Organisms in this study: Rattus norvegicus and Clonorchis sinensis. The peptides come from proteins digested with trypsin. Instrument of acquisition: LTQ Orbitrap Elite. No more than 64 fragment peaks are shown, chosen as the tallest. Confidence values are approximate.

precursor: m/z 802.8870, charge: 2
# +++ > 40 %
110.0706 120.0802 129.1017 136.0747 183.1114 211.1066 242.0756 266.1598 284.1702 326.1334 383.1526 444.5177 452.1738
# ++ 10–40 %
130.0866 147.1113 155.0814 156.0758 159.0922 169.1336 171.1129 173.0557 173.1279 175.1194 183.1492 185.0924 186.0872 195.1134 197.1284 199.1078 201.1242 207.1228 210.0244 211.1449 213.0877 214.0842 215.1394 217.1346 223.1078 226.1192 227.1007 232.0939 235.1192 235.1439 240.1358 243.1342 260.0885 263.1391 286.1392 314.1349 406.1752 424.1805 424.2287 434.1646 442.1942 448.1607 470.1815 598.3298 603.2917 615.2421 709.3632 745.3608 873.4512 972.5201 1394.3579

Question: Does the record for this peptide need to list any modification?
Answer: Yes, as follows: cyclisation to pyroglutamate on the N-terminus.

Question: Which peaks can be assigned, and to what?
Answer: Imm-H 110.0706, Imm-F 120.0802, y1-18 129.1017, y1-17 130.0866, Imm-Y 136.0747, y1 147.1113, int. DG 173.0557, int. SI-28 173.1279, a2 183.1114, int. QG 186.0872, int. SI 201.1242, b2 211.1066, int. YV-28 235.1439, int. DGS-18 242.0756, int. DGS 260.0885, int. YV 263.1391, y2-18 266.1598, y2 284.1702, b3 326.1334, b4 383.1526, b5-18 452.1738, b5 470.1815, y6 598.3298, y11-17(2+) 603.2917, b6-18 615.2421, y7-17 709.3632, y8 873.4512, y9 972.5201

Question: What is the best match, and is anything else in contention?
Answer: [Gln->pyro-Glu]-QVDGSYVFQGGSIHK (99%)

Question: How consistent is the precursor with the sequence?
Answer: By calculation the m/z is 802.8888, which means an error of -2.3 ppm.

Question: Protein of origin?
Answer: Rab GDP dissociation inhibitor (CSKR_109568, A0A8T1MM09, Clonorchis sinensis), residues 103 to 117.

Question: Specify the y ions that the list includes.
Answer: y1, y2, y6, y8 and y9.

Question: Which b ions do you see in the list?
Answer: b2, b3, b4 and b5.